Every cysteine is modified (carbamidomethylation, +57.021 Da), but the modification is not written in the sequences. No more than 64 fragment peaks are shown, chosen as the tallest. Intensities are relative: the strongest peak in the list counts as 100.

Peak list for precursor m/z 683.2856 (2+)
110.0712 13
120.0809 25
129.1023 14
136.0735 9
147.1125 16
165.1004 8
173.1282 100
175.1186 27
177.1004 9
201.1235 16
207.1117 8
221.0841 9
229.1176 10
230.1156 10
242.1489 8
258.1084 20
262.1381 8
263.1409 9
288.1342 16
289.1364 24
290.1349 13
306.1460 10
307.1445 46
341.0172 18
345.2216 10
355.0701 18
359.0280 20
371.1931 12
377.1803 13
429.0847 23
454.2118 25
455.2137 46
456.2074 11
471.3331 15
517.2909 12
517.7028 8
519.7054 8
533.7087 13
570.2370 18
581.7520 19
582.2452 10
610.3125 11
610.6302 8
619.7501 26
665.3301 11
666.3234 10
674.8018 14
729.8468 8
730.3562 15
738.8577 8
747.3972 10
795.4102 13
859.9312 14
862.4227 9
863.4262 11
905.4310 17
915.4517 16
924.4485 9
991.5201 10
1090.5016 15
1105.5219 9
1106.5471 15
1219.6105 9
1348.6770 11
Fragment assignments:
  175.1186 y1 +R
  517.2909 y4 +GWV
  905.4310 y7 +CEV
  1090.5016 y9 +GQ
Possible sequences:
1) DCGQCEVGWVR, probable
Molecular formula: C55H84N18O19S2
Theoretical neutral mass: 1364.5602 Da
Error: -2.6 ppm
Neutral mass: 1364.557 Da
Order taken from the database: D1-C2, G3-Q4, C5-V7, G8-V10

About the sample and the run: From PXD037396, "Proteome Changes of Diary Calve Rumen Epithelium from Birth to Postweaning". Organism of origin: Bos taurus. Sample details: strain: Holstein; material: rumen epithelium. The digesting enzyme was trypsin. Instrument: Q Exactive HF, HCD.